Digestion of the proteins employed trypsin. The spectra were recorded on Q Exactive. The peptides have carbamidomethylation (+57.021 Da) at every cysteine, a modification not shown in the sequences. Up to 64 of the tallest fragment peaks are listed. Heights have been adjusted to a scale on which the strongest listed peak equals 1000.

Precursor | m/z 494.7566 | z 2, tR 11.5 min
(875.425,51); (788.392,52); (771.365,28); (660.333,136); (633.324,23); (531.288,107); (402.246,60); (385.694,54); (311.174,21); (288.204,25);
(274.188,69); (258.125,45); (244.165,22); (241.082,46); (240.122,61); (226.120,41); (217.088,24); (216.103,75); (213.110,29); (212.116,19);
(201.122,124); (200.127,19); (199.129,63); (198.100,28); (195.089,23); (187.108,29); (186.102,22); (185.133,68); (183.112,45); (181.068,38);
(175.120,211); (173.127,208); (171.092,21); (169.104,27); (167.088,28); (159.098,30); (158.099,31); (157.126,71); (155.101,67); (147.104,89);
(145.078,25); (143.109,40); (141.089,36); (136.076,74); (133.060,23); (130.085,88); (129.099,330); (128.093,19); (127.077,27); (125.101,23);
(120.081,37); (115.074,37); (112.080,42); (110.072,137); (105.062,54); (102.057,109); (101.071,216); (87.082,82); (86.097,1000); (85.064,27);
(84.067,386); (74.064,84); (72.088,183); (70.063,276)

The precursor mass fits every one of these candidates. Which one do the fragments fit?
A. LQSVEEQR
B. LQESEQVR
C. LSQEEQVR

Option C. Matched b and y ions per candidate: 3 for A, 5 for B and 8 for C.

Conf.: 0.99
Ions assigned:
| m/z | ion |
|---|---|
| 86.097 | imm(L/I) |
| 101.071 | imm(Q) |
| 173.127 | a2 |
| 175.120 | y1 |
| 183.112 | b2-H2O |
| 201.122 | b2 |
| 274.188 | y2 |
| 311.174 | b3-H2O |
| 385.694 | y6-H2O²⁺ |
| 402.246 | y3 |
| 531.288 | y4 |
| 660.333 | y5 |
| 771.365 | y6-NH3 |
| 788.392 | y6 |
| 875.425 | y7 |